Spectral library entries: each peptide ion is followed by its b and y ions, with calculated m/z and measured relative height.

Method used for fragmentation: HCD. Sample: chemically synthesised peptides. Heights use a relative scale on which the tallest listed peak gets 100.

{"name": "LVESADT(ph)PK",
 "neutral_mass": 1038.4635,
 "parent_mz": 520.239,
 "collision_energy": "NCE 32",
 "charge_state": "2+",
 "peaks": [[827.3182, 100, "y7"], [698.2756, 67, "y6"], [213.1598, 64, "b2"], [244.1656, 46, "y2"], [926.3867, 35, "y8"], [611.2437, 19, "y5"], [540.2065, 13, "y4"], [425.1796, 8, "y3"], [147.1128, 7, "y1"], [342.2024, 5, "b3"], [306.1255, 3, "y5^2+"]]}

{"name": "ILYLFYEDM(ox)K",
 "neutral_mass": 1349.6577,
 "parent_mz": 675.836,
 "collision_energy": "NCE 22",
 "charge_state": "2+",
 "peaks": [[1124.4968, 100, "y8"], [848.3495, 89, "y6"], [227.1754, 86, "b2"], [390.2387, 66, "b3"], [701.2811, 50, "y5"], [961.4335, 50, "y7"], [562.7521, 32, "y8^2+"], [503.3228, 22, "b4"], [538.2177, 15, "y4"], [409.1751, 13, "y3"], [650.3912, 13, "b5"], [294.1482, 12, "y2"], [1237.5809, 10, "y9"], [619.2941, 5, "y9^2+"], [147.1128, 4, "y1"], [813.4545, 4, "b6"], [942.4971, 3, "b7"], [424.6784, 2, "y6^2+"], [1057.5240, 2, "b8"], [1204.5594, 2, "b9"]]}

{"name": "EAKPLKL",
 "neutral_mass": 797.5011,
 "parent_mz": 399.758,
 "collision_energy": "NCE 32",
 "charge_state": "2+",
 "peaks": [[260.1969, 100, "y2"], [132.1019, 91, "y1"], [470.3337, 91, "y4"], [667.4138, 45, "b6"], [334.2105, 43, "b6^2+"], [598.4286, 23, "y5"], [539.3188, 15, "b5"], [373.2809, 11, "y3"], [669.4658, 9, "y6"], [329.1819, 7, "b3"], [299.7180, 5, "y5^2+"], [426.2347, 5, "b4"]]}

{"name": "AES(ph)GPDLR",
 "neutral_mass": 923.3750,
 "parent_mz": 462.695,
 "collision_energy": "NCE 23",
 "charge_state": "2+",
 "peaks": [[201.0870, 100, "b2"], [288.2030, 88, "y2"], [724.3026, 80, "y6"], [557.3042, 43, "y5"], [500.2827, 29, "y4"], [427.1762, 26, "y7^2+"], [368.0854, 25, "b3"], [637.1865, 20, "b6"], [175.1190, 14, "y1"], [250.6450, 6, "y4^2+"], [403.2299, 4, "y3"], [362.6549, 2, "y6^2+"], [425.1068, 2, "b4"], [279.1557, 1, "y5^2+"], [853.3452, 1, "y7"]]}